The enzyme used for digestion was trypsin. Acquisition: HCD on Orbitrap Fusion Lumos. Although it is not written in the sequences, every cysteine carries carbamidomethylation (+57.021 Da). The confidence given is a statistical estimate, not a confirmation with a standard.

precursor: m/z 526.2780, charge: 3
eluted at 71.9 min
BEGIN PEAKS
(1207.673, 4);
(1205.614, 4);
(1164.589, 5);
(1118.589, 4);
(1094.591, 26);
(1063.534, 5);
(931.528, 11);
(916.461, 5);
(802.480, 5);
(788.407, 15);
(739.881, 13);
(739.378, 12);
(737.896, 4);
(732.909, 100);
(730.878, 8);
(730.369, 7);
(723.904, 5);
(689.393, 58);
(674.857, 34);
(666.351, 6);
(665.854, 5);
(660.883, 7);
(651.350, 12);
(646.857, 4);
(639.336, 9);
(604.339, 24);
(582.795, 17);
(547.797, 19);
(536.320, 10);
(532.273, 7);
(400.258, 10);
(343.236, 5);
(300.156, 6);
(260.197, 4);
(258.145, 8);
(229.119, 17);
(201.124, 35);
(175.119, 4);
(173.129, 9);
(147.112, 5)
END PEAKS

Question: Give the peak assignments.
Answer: 175.119 -> y1 +R, 536.320 -> y4 +FLT, 651.350 -> y5 +N[Deamidated], 788.407 -> y6 +H, 916.461 -> y7 +Q, 1063.534 -> y8 +F, 532.273 -> y8^2, 1164.589 -> y9 +T, 582.795 -> y9^2, 639.336 -> y10^2 +L, 674.857 -> y11^2 +A, 739.378 -> y12^2 +E, 229.119 -> b2 +VE, 300.156 -> b3 +A, 665.854 -> y11-18^2, 730.369 -> y12-18^2, 201.124 -> a2, 666.351 -> y11-18^2+i, 739.881 -> y12^2+i

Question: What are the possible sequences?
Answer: VEALTFQHN[Deamidated]FLTR, 99%

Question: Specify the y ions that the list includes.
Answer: y1, y4, y5, y6, y7, y8, y9, y10, y11 and y12.